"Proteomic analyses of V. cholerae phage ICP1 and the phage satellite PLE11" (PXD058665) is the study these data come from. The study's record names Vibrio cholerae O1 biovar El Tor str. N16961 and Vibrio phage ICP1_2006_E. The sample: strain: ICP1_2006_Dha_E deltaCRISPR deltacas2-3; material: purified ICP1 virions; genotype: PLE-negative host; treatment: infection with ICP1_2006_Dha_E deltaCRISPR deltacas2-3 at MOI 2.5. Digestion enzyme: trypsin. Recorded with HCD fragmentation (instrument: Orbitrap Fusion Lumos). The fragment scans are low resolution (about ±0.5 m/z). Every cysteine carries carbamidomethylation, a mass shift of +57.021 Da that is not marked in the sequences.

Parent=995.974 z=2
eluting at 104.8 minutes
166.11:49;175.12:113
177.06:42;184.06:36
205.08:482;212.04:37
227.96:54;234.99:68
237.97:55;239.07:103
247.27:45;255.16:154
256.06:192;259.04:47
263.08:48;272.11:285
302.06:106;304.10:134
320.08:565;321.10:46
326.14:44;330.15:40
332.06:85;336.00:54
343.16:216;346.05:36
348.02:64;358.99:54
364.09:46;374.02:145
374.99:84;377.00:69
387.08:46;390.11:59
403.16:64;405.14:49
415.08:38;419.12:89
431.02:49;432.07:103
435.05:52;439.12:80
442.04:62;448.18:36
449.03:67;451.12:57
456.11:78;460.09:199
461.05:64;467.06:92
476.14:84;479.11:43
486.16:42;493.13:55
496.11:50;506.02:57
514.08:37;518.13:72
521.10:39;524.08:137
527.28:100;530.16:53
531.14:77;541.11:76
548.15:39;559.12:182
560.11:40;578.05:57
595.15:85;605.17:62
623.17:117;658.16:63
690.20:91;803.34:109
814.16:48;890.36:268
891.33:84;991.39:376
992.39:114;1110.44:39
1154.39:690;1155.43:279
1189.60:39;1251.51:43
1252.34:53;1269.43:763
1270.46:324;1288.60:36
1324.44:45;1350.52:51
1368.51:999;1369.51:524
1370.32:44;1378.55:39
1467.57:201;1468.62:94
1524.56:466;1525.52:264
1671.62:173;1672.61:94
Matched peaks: y1 +R 175.12 | y2 +P 272.11 | y3 +A 343.16 | y4 +L 456.11 | y5 +A 527.28 | y6 +M(diox) 690.20 | y7 +L 803.34 | y8 +S 890.36 | y9 +T 991.39 | y10 +Y 1154.39 | y11 +D 1269.43 | y12 +V 1368.51 | y13 +V 1467.57 | y14 +G 1524.56 | y15 +F 1671.62 | b2 +M(ox)G 205.08 | b3 +D 320.08 | b4 +F 467.06 | b5 +G 524.08 | b6 +V 623.17 | y3-NH3 326.14 | y11-H2O 1251.51 | y12-H2O 1350.52 | b3-H2O 302.06 | b4-H2O 449.03 | b5-H2O 506.02 | b6-H2O 605.17 | a2 177.06 | a6 595.15 | y2-NH3 or y5-H2O²⁺ 255.16 | a4 or y4-NH3 439.12 | y8 isotope 891.33 | y9 isotope 992.39 | y10 isotope 1155.43 | y11 isotope 1270.46 | y12 isotope 1369.51 | y13 isotope 1468.62 | y14 isotope 1525.52 | y15 isotope 1672.61
Interpretation: M(ox)GDFGVVDYTSLM(diox)ALAPR (confidence 85%)
PTMs: oxidation on M1 and dioxidation on M13; Molecular formula: C86H135N21O29S2; Explained intensity: 69%; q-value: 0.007; Protein: Putative major head protein (ORF122, F1D1E5); Order taken from the database: M1-G2